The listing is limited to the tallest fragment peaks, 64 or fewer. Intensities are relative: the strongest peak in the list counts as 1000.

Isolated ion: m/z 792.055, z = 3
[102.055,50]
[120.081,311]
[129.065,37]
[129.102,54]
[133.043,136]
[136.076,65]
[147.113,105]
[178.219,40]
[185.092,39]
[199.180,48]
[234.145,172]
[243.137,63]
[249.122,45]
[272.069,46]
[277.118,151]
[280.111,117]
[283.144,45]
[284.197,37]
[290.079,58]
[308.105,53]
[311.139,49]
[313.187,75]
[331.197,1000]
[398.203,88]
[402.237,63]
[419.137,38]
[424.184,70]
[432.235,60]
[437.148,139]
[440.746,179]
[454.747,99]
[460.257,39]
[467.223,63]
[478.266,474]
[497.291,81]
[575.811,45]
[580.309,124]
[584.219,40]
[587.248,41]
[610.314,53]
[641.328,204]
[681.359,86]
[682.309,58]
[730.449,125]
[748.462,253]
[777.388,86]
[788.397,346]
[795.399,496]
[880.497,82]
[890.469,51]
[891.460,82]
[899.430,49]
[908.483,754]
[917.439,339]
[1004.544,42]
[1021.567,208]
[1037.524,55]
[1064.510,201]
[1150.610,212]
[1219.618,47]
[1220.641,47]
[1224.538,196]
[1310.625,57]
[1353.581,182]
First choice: ISEHLTNLLEC[Carbamidomethyl]FEFYFPSK [almost certain, 99%]
Formula: C111H160N24O32S
Calculated mass: 2373.1351 Da
Cleavages seen: 15 of 18
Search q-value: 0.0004
Observed mass: 2373.143 Da
Order taken from the database: I1-H4
Ion assignments: {"147.113": "y1", "234.145": "y2", "331.197": "y3", "478.266": "y4", "641.328": "y5", "788.397": "y6", "917.439": "y7", "1064.510": "y8", "1224.538": "y9", "1353.581": "y10", "467.223": "b4", "580.309": "b5", "681.359": "b6", "795.399": "b7", "398.203": "b7(2+)", "908.483": "b8", "454.747": "b8(2+)", "1021.567": "b9", "1150.610": "b10", "575.811": "b10(2+)", "129.102": "y1-H2O", "313.187": "y3-H2O", "460.257": "y4-H2O", "899.430": "y7-H2O", "777.388": "b7-H2O", "890.469": "b8-H2O", "891.460": "b8-NH3", "1004.544": "b9-NH3", "880.497": "a8", "185.092": "internal PS", "243.137": "internal LE", "249.122": "internal FE-CO", "272.069": "internal EC[Carbamidomethyl]-H2O", "277.118": "internal FE", "280.111": "internal C[Carbamidomethyl]F-CO", "283.144": "internal FY-CO", "290.079": "internal EC[Carbamidomethyl]", "308.105": "internal C[Carbamidomethyl]F", "311.139": "internal FY", "419.137": "internal EC[Carbamidomethyl]F-H2O", "424.184": "internal FEF", "437.148": "internal EC[Carbamidomethyl]F", "584.219": "internal C[Carbamidomethyl]FEF", "587.248": "internal FEFY", "102.055": "imm(E)", "120.081": "imm(F)", "133.043": "imm(C(cam))", "136.076": "imm(Y)"}

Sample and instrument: Instrument: Orbitrap Fusion ETD (fragmentation by HCD). Material: synthetic peptides.